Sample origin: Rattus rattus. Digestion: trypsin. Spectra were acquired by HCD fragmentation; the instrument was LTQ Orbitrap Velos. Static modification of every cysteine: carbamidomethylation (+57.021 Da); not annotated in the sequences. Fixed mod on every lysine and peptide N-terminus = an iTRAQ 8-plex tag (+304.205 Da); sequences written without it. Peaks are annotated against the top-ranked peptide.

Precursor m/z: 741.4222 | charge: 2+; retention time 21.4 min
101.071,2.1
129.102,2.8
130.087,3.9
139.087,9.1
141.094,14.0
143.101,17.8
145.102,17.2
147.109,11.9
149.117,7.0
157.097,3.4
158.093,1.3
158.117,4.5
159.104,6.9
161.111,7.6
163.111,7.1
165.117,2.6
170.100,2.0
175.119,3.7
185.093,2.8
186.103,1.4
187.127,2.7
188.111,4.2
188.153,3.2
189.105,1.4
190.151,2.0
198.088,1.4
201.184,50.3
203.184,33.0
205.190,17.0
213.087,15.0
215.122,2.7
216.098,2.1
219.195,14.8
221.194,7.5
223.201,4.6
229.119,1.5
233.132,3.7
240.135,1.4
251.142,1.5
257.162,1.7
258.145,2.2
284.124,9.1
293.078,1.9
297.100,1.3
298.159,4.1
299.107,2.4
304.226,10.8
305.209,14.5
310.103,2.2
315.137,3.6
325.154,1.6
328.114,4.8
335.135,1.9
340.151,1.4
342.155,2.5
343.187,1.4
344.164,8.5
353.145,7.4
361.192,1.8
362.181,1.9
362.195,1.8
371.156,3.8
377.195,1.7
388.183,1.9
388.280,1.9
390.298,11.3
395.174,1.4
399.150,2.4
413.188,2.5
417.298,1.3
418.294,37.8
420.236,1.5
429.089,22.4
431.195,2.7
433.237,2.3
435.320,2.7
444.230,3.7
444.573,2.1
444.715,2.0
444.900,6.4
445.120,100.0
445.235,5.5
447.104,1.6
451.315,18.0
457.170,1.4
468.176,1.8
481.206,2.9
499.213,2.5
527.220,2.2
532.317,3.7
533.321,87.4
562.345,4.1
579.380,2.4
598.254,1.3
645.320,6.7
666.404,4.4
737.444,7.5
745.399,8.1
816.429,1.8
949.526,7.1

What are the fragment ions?
101.071	imm(Q)
284.124	internal PDA
305.209	cleaved tag
328.114	internal DPD
371.156	internal PDAS
390.298	a1
399.150	internal DPDA
418.294	b1
451.315	y1
499.213	internal PDASQ
533.321	b2
562.345	y2-NH3
579.380	y2
666.404	y3
737.444	y4
745.399	b4
816.429	b5
949.526	y6

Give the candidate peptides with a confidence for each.
LDPDASQK (almost certain, 99%)